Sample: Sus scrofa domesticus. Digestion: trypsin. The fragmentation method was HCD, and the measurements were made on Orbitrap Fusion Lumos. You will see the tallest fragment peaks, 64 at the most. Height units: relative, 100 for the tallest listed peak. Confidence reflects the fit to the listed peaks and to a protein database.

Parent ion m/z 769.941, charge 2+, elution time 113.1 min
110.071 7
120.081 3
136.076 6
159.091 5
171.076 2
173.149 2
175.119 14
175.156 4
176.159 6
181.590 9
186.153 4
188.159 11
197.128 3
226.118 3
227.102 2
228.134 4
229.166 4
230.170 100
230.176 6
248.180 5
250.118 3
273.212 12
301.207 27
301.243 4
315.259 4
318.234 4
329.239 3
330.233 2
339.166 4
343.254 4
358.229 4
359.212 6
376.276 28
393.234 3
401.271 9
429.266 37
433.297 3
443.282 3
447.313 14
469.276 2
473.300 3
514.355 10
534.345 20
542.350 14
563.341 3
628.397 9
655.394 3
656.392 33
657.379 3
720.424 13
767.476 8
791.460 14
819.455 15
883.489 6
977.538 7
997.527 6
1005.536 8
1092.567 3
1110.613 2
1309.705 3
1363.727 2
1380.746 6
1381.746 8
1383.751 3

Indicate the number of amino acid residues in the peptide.
9 amino acid residues.

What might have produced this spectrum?
[TMT6plex]-AQLNYWSAK[TMT6plex]
Reliability: confident, 99%

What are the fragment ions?
136.076 -> immonium Y; 159.091 -> immonium W; 228.134 -> LN internal; 230.170 -> whole tag; 273.212 -> a_1; 301.207 -> b_1; 376.276 -> y_1; 401.271 -> a_2; 429.266 -> b_2; 447.313 -> y_2; 514.355 -> a_3; 534.345 -> y_3; 542.350 -> b_3; 628.397 -> a_4; 656.392 -> b_4; 720.424 -> y_4; 791.460 -> a_5; 819.455 -> b_5; 883.489 -> y_5; 977.538 -> a_6; 997.527 -> y_6; 1005.536 -> b_6; 1092.567 -> b_7; 1110.613 -> y_7